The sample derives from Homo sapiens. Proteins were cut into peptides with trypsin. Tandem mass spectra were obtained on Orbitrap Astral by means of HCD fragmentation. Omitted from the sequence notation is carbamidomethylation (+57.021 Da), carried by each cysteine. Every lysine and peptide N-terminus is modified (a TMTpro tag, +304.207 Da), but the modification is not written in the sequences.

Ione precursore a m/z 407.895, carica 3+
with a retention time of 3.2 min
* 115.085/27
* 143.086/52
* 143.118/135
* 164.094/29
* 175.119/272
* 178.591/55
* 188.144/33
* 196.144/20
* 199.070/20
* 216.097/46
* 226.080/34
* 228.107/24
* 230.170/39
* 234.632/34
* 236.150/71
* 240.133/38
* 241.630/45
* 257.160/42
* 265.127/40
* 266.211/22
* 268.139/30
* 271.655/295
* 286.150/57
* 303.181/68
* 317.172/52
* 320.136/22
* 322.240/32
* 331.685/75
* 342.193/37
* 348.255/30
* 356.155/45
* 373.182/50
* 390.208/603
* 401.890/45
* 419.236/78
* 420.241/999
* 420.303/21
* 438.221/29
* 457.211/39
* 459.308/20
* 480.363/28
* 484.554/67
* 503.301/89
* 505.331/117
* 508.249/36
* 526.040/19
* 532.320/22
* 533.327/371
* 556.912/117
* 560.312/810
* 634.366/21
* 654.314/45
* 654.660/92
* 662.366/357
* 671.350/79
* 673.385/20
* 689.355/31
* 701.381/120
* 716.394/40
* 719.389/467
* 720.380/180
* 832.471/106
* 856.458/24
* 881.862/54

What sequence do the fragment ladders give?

The neutral mass of the precursor (m/z 407.895, 3+) is 1220.663 Da.

y ladder, starting at 19.018 for water plus a proton, read from the C-terminus:
y1 175.119: +156.101 = R
y2 303.181: +128.062 = Q
y3 390.208: +87.027 = S
y5 560.312: +170.104 = maybe A + V, or G + L/I; order not shown
y6 689.355: +129.043 = E
Last y ion to MH+: 532.32 = maybe D + L/I, or E + V, or M + P, after taking off the terminal +304.21; order not shown

b fragments, read from the N-terminus, starting with one proton (1.007):
b1 420.241: +419.234 = D with the terminal +304.21
b2 533.327: +113.086 = L/I
b3 662.366: +129.039 = E
b4 719.389: +57.023 = G
b5 832.471: +113.082 = L/I
Final b -> MH+ less water: 371.19 = a gap, not read here

The peptide that matches is DLEGLSQR, with a calculated mass of 1220.669 Da. Telling L from I takes more than these masses.

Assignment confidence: near certain
Ion assignments:
175.12  y1
216.10  internal SQ
271.66  y5-H2O++
286.15  y2-NH3
303.18  y2
373.18  y3-NH3
390.21  y3
401.89  precursor-H2O+++
420.24  b1
505.33  a2
533.33  b2
560.31  y5
634.37  a3
662.37  b3
671.35  y6-H2O
689.36  y6
701.38  b4-H2O
719.39  b4
832.47  b5